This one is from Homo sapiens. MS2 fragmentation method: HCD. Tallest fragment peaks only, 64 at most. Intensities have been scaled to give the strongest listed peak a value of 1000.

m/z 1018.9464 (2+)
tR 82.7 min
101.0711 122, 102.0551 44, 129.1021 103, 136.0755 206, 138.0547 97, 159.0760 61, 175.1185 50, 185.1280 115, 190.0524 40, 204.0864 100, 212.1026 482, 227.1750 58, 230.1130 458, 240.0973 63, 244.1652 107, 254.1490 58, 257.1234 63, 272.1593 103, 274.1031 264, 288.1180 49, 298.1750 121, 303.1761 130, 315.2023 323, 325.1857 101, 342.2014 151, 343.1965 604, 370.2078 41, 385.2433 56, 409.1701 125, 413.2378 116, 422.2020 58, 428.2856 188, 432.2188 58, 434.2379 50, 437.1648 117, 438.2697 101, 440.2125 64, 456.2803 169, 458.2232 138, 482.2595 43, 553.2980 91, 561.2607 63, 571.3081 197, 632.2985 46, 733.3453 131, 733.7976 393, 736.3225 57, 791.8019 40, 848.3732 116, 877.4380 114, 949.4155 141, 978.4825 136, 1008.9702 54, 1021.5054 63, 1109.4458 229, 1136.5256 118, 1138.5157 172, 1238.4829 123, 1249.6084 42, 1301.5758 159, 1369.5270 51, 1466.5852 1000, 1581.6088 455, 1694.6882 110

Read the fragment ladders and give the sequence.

Neutral precursor mass: 2035.878 Da, from m/z 1018.9464 at charge 2+.

y series, reading in from the C-terminus, initial value water plus a proton (19.018):
y1 175.1185: +156.1007 = R
y2 303.1761: +128.0576 = Q
y3 432.2188: +129.0427 = E
y4 561.2607: +129.0419 = E
y5 632.2985: +71.0378 = A
y6 733.3453: +101.0468 = T
y7 848.3732: +115.0279 = D
y8 949.4155: +101.0423 = T
y9 1109.4458: +160.0303 = C(+57.02)
y10 1238.4829: +129.0371 = E
y11 1369.5270: +131.0441 = M
y12 1466.5852: +97.0582 = P
y13 1581.6088: +115.0236 = D
y14 1694.6882: +113.0794 = L/I
MH+ minus the last y ion: 342.20 = maybe R + W; order not shown

b series, N-terminal end first, starting from the mass of a proton (1.007):
b2 159.0760: +158.0687 = maybe A + S, or G + T; order not shown
b3 230.1130: +71.0370 = A
b4 343.1965: +113.0835 = L/I
b5 456.2803: +113.0838 = L/I
b6 571.3081: +115.0278 = D

So far the sequence reads [158.0687 Da]ALLDPMEC(+57.02)TDTAEEQR, with masses in place of the unread parts. L is written for L/I.

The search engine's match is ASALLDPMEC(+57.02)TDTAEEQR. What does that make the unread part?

158.0687 Da is AS, whose residues add up to 158.069.
Its calculated mass is 2035.883 Da, and the precursor gives 2035.878.

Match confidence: confident
Explained peaks: y(1)+ +R 175.1185, y(2)+ +Q 303.1761, y(3)+ +E 432.2188, y(4)+ +E 561.2607, y(5)+ +A 632.2985, y(6)+ +T 733.3453, y(7)+ +D 848.3732, y(8)+ +T 949.4155, y(9)+ +C(+57.02) 1109.4458, y(10)+ +E 1238.4829, y(11)+ +M 1369.5270, y(12)+ +P 1466.5852, y(12)++ 733.7976, y(13)+ +D 1581.6088, y(14)+ +L 1694.6882, b(2)+ +AS 159.0760, b(3)+ +A 230.1130, b(4)+ +L 343.1965, b(5)+ +L 456.2803, b(6)+ +D 571.3081, b(3)-H2O+ 212.1026, b(4)-H2O+ 325.1857, b(5)-H2O+ 438.2697, b(6)-H2O+ 553.2980, a(4)+ 315.2023, a(5)+ 428.2856, internal-AL 185.1280, internal-LL 227.1750, internal-SAL-H2O 254.1490, internal-SAL 272.1593, internal-DTA 288.1180, internal-LLD 342.2014, internal-SALL 385.2433, internal-ALLD 413.2378, Q immonium 101.0711, E immonium 102.0551